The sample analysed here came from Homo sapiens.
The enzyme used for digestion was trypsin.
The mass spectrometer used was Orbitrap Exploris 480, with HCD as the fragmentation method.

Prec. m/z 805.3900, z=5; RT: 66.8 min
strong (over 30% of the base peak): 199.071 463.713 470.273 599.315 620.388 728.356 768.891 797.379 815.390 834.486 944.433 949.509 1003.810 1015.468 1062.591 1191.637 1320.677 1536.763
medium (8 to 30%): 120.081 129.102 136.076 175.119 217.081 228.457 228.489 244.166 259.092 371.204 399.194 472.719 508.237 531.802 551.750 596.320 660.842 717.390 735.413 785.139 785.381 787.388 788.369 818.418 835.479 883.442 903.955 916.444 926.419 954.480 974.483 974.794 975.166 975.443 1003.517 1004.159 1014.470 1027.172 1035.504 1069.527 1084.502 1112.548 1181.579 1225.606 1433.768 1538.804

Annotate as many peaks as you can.
944.433 (b8), 728.356 (b6), 949.509 (y8), 599.315 (b5), 797.379 (b7-H2O), 815.390 (b7), 1320.677 (y11), 199.071 (int ES-H2O), 1015.468 (b9), 768.891 (y13++), 470.273 (b4), 620.388 (y5), 1191.637 (y10), 1062.591 (y9), 1536.763 (y13), 463.713 (b8-H2O++), 834.486 (y7), 735.413 (y6), 217.081 (int ES), 974.483 (y28+++), 399.194 (b7-H2O++), 717.390 (y12++), 175.119 (y1), 371.204 (b3), 903.955 (y16++), 883.442 (y25+++), 660.842 (y11++), 1433.768 (y12), 1014.470 (b20-NH3++), 508.237 (b9++), 1112.548 (y21++), 551.750 (b10++), 120.081 (b2-NH3++), 472.719 (b8++), 1027.172 (y30+++), 788.369 (b15++), 954.480 (y17++), 818.418 (y14++), 531.802 (y9++), 596.320 (y10++), 1084.502 (b10-H2O), 926.419 (b8-H2O), 259.092 (int EE)

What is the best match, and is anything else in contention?
RVDVEESEASSSVSISHSASATGNVCIEEIDVDGKFIR (firm)